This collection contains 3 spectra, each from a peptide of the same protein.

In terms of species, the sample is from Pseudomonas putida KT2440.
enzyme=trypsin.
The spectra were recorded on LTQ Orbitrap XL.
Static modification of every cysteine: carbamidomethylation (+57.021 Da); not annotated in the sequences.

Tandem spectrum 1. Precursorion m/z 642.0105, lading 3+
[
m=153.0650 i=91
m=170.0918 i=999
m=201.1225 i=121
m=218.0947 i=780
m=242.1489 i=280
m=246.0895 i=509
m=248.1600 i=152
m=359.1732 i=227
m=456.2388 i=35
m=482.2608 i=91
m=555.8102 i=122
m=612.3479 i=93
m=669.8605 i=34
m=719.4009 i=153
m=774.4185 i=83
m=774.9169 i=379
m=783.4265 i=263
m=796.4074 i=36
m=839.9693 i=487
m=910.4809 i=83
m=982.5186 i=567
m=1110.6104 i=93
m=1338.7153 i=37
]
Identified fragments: a2 = 218.09, int. IQ = 242.15, b2 = 246.09, y2 = 248.16, b3 = 359.17, y4 = 482.26, y10++ = 555.81, y11++ = 612.35, y12++ = 669.86, y13++ = 719.40, y14-H2O++ = 774.42, y14-NH3++ = 774.92, y14++ = 783.43, b7-H2O = 796.41, y15++ = 839.97, y9 = 982.52, y10 = 1110.61, y12 = 1338.72
Call: NMIQVDLKGTTLQYATK
Probability correct: 99%

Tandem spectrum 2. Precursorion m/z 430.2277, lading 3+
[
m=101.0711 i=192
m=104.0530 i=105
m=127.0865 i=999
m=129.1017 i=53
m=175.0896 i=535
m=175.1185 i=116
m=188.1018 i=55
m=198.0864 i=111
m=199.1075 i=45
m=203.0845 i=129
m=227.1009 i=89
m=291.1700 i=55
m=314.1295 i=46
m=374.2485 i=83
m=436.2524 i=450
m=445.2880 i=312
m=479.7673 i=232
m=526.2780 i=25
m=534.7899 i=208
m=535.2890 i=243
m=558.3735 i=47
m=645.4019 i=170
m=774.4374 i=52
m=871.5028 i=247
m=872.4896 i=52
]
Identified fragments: Q immonium = 101.07, M immonium = 104.05, a2 = 175.09, y1 = 175.12, int. PE-CO = 199.11, b2 = 203.08, int. PE = 227.10, y3 = 374.25, y8++ = 436.25, y4 = 445.29, y9++ = 479.77, y10-H2O++ = 534.79, y10-NH3++ = 535.29, y5 = 558.37, y6 = 645.40, y7 = 774.44, y8 = 871.50
Call: AMQSPESIAAKR
Probability correct: 99%

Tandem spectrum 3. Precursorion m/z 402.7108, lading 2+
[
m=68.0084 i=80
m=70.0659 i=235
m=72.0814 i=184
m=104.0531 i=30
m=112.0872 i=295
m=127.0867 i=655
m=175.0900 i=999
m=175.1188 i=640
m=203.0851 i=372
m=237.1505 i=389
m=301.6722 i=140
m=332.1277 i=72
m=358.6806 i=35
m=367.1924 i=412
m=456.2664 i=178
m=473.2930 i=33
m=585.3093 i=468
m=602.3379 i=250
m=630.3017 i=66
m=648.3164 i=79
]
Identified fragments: M immonium = 104.05, R-NH3 immonium = 112.09, a2 = 175.09, y1 = 175.12, b2 = 203.09, y4++ = 237.15, y5++ = 301.67, b3 = 332.13, y6-NH3++ = 358.68, y6++ = 367.19, y4-NH3 = 456.27, y4 = 473.29, y5-NH3 = 585.31, y5 = 602.34, b6 = 630.30
Call: AMEAARR
Probability correct: 95%

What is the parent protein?
Small ribosomal subunit protein uS5 (rpsE, Q88QL8).

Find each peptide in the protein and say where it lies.
AMEAARR (64-70), NMIQVDLKGTTLQYATK (71-87), AMQSPESIAAKR (147-158).

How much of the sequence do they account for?
covered=36; length=166 residues; coverage=22%